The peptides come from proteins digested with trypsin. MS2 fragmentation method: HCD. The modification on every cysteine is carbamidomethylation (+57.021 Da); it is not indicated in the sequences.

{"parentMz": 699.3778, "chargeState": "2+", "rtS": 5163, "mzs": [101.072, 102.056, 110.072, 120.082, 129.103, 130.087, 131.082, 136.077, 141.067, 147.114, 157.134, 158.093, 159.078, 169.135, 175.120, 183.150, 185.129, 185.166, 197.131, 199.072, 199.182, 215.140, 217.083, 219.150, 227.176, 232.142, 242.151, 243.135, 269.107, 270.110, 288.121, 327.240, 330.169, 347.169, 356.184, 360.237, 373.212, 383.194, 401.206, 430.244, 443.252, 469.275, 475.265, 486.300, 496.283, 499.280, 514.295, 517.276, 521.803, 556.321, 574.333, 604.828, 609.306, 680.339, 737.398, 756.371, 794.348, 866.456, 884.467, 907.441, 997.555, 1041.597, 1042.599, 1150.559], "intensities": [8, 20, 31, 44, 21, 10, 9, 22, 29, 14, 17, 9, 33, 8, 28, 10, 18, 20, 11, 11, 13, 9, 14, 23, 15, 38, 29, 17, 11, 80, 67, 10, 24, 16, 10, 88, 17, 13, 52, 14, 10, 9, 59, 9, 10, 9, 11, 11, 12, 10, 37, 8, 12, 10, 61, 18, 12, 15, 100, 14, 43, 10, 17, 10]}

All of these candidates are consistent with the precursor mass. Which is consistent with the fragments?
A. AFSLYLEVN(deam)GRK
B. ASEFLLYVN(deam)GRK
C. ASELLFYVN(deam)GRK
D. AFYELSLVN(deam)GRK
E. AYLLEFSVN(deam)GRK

C - ASELLFYVN(deam)GRK. Matched ions (b and y): 4 for A, 7 for B, 12 for C, 4 for D and 5 for E.

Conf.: 0.99
Annotation: immonium E = 102.056, immonium F = 120.082, y1-H2O = 129.103, y1-NH3 = 130.087, a2 = 131.082, immonium Y = 136.077, b2-H2O = 141.067, y1 = 147.114, b2 = 159.078, internal SE-H2O = 199.072, internal LL-CO = 199.182, internal EL-CO = 215.140, internal SE = 217.083, internal LL = 227.176, internal EL = 243.135, b3-H2O = 270.110, b3 = 288.121, internal SEL = 330.169, y3 = 360.237, a4 = 373.212, b4-H2O = 383.194, b4 = 401.206, internal SELL = 443.252, y4 = 475.265, b5-H2O = 496.283, y8 2+ = 499.280, b5 = 514.295, y5 = 574.333, y6 = 737.398, y7 = 884.467, y8 = 997.555